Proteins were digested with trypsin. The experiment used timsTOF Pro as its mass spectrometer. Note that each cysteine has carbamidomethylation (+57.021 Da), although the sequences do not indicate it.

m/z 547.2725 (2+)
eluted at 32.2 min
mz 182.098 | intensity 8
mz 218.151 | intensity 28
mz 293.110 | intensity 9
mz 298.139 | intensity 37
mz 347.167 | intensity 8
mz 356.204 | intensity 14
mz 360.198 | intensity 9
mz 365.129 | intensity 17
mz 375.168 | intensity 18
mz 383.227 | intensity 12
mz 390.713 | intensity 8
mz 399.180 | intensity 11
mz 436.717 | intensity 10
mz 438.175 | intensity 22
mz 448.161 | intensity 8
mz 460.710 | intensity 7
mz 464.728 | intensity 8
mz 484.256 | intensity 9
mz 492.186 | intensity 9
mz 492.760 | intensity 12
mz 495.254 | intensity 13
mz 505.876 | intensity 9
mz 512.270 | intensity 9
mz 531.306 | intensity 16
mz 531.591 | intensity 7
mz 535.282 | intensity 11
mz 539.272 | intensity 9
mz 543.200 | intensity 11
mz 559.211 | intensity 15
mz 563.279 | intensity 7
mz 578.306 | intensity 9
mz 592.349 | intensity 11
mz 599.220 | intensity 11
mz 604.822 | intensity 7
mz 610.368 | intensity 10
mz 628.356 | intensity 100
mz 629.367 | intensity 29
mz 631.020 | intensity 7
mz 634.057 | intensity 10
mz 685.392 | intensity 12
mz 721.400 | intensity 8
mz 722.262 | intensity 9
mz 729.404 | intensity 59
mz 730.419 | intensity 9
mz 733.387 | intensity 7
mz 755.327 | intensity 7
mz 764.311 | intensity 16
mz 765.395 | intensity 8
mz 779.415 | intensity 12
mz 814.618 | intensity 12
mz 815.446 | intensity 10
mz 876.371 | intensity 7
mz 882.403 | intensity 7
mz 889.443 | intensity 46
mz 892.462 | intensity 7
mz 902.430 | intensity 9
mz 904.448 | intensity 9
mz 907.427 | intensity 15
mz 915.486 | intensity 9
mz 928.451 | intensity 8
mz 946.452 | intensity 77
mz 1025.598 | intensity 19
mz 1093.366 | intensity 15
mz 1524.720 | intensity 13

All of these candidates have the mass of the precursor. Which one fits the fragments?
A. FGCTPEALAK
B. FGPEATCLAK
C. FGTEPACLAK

Pick A, FGCTPEALAK.

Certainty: high
Fragment matches:
- y6, 628.356
- y9, 946.452
- y7, 729.404
- y8, 889.443
- y2, 218.151
- b3, 365.129
- y5, 531.306
- y7-18^2+, 356.204
- int TPEA, 399.180
- y9-18, 928.451
- y9-18^2+, 464.728
- b4-18, 448.161
- b8, 876.371